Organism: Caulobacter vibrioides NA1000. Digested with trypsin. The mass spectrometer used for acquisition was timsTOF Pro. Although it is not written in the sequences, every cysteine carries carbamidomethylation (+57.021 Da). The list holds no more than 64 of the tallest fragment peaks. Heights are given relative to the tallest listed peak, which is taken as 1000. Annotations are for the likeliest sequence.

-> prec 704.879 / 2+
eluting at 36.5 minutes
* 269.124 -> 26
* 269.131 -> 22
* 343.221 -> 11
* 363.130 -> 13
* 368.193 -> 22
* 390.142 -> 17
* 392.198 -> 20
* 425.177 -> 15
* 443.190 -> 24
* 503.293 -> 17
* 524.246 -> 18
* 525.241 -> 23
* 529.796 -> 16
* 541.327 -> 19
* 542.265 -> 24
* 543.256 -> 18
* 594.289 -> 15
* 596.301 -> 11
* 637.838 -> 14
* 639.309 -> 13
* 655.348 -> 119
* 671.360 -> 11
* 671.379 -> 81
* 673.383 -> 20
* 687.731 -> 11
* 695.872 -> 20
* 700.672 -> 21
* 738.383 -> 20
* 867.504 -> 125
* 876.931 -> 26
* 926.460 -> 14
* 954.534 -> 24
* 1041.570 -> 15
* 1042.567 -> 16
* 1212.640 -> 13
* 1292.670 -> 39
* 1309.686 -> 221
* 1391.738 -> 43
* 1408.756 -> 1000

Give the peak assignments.
503.293 y5; 671.379 y7; 867.504 y9; 954.534 y10; 1041.570 y11; 1212.640 y13; 1309.686 y14; 655.348 y14²⁺; 368.193 b4; 639.309 b7; 738.383 b8; 1292.670 y14-NH3; 524.246 b6-H2O; 695.872 parent-H2O²⁺; 1408.756 parent; 269.124 internal PGN; 443.190 internal PGNSS; 1042.567 y11+i

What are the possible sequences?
{"VPGNSSPVPALSAGR": "99%"}

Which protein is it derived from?
NADH-quinone oxidoreductase subunit B (nuoB, B8GWV5), residues 12 to 26.

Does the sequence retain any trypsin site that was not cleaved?
Missed cleavages: none.

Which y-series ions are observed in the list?
y5, y7, y9, y10, y11, y13 and y14.